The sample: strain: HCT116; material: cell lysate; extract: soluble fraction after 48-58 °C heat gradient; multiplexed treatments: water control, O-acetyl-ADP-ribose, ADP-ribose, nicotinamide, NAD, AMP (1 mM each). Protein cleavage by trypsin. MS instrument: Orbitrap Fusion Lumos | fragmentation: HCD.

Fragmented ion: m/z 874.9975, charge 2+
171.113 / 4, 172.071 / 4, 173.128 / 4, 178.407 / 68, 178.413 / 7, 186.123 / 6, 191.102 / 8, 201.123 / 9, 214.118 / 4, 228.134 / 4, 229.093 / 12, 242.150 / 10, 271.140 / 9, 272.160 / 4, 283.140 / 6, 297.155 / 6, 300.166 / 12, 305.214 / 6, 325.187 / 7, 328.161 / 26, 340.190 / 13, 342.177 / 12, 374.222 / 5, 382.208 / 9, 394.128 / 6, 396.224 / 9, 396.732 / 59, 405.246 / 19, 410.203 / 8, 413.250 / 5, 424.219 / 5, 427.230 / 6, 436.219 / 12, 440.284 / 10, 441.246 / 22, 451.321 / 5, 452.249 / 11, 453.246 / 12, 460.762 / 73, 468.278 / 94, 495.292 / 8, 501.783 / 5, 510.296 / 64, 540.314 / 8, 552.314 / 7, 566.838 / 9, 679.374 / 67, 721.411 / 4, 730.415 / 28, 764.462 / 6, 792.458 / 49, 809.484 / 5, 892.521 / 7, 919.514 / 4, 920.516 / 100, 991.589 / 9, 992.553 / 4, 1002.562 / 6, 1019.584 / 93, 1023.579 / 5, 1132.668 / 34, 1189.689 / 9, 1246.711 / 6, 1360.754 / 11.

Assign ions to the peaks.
{"y2": 191.10, "y8": 730.42, "b1": 468.28, "b3": 679.37, "b4": 792.46, "b5": 920.52, "b6": 1019.58, "b7": 1132.67, "b8": 1189.69, "b9": 1246.71, "b10": 1360.75, "y3-H2O": 272.16, "b6-NH3": 1002.56, "a1": 440.28, "a4": 764.46, "a5": 892.52, "a6": 991.59, "internal-IG": 171.11, "internal-GN": 172.07, "internal-VT-CO": 173.13, "internal-NV-CO": 186.12, "internal-VT": 201.12, "internal-NV": 214.12, "internal-NL": 228.13, "internal-GGN": 229.09, "internal-LQ": 242.15, "internal-GNV": 271.14, "internal-PNL": 325.19, "internal-GGNV": 328.16, "internal-IGGN": 342.18, "internal-PNLQ": 453.25, "internal-PNLQV": 552.31, "intact tag": 305.21}

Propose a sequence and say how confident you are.
1. [+304.2071]-YPNLQVIGGNVVTA (99%)

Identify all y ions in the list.
y2 and y8.

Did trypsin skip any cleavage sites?
None.